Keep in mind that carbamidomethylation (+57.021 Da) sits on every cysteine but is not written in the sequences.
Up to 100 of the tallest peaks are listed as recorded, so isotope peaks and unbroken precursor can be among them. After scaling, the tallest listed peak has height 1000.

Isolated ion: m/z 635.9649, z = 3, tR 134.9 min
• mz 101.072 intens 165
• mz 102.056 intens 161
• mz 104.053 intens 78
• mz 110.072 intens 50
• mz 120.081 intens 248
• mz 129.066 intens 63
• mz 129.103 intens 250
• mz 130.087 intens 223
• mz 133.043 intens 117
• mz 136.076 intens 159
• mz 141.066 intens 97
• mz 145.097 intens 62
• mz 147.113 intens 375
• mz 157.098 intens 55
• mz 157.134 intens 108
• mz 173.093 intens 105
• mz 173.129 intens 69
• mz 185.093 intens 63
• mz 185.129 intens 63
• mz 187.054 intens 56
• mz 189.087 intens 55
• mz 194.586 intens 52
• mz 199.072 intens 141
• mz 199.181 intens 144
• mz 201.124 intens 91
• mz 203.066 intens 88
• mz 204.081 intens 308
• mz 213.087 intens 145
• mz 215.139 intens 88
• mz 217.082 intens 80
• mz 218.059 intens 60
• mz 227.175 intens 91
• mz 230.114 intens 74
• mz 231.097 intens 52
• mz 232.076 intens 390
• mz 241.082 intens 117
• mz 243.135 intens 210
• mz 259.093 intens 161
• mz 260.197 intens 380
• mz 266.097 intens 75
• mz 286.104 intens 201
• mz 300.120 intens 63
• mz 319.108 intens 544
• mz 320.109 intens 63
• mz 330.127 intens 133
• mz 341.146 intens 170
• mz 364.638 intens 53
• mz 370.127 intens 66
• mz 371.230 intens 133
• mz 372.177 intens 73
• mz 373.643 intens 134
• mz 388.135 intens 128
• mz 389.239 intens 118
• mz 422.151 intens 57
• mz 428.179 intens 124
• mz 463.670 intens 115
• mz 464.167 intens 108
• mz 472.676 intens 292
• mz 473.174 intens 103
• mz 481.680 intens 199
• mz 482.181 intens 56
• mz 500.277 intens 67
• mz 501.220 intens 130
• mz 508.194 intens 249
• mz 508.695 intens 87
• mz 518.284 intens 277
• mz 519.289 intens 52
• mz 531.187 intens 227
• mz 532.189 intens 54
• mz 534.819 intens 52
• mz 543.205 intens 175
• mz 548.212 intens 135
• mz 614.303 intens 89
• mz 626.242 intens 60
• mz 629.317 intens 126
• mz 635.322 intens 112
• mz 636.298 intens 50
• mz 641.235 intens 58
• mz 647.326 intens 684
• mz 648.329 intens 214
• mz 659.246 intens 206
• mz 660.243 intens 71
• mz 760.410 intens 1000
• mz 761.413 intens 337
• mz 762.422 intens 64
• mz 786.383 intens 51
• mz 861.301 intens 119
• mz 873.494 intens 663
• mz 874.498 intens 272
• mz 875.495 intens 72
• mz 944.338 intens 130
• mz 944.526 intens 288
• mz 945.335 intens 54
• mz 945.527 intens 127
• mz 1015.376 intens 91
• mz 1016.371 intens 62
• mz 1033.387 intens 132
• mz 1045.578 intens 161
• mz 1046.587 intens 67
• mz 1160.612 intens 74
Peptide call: CASPDQSDTALLEEELK (0.99)
Modified residues: only the fixed ones
Calculated monoisotopic mass: 1904.8673 Da
Error: +2.9 ppm
Explained intensity: 77%
Cleavages seen: 14 of 16
Order not shown by the fragments: C1-A2, P4-D5
Annotation: [(101.072, "immonium Q"), (102.056, "immonium E"), (129.103, "y1-H2O"), (130.087, "y1-NH3"), (133.043, "a1"), (145.097, "int. TA-CO"), (147.113, "y1"), (157.098, "int. SP-CO"), (157.134, "int. AL-CO"), (173.093, "int. TA"), (185.093, "int. SP"), (185.129, "int. AL"), (189.087, "int. DT-CO"), (199.072, "int. DT-H2O"), (199.181, "int. LL-CO"), (203.066, "int. SD"), (204.081, "a2"), (213.087, "int. PD"), (215.139, "int. LE-CO"), (217.082, "int. DT"), (227.175, "int. LL"), (231.097, "int. EE-CO"), (232.076, "b2"), (241.082, "int. EE-H2O"), (243.135, "int. LE"), (259.093, "int. EE"), (260.197, "y2"), (300.120, "int. SPD"), (319.108, "b3"), (320.109, "b3 isotope"), (341.146, "int. PDQ"), (370.127, "int. EEE-H2O"), (371.230, "y3-H2O"), (372.177, "int. LEE"), (388.135, "int. EEE"), (389.239, "y3"), (428.179, "int. SPDQ"), (500.277, "y4-H2O"), (501.220, "int. LEEE"), (518.284, "y4"), (519.289, "y4 isotope"), (531.187, "b5"), (532.189, "b5 isotope"), (543.205, "int. PDQSD"), (629.317, "y5-H2O"), (641.235, "b6-H2O"), (647.326, "y5"), (648.329, "y5 isotope"), (659.246, "b6"), (760.410, "y6"), (761.413, "y6 isotope"), (762.422, "y6 2nd isotope"), (861.301, "b8"), (873.494, "y7"), (874.498, "y7 isotope"), (875.495, "y7 2nd isotope"), (944.338, "b9-H2O"), (944.526, "y8"), (945.335, "b9-H2O isotope"), (945.527, "y8 isotope"), (1015.376, "b10-H2O"), (1016.371, "b10-H2O isotope"), (1033.387, "b10"), (1045.578, "y9"), (1046.587, "y9 isotope"), (1160.612, "y10")]

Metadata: The sample analysed here came from Homo sapiens. Sample details: material: colorectal tissue, microdissected cells (FFPE); clinical group: adenoma. Note that fragmentation was by HCD.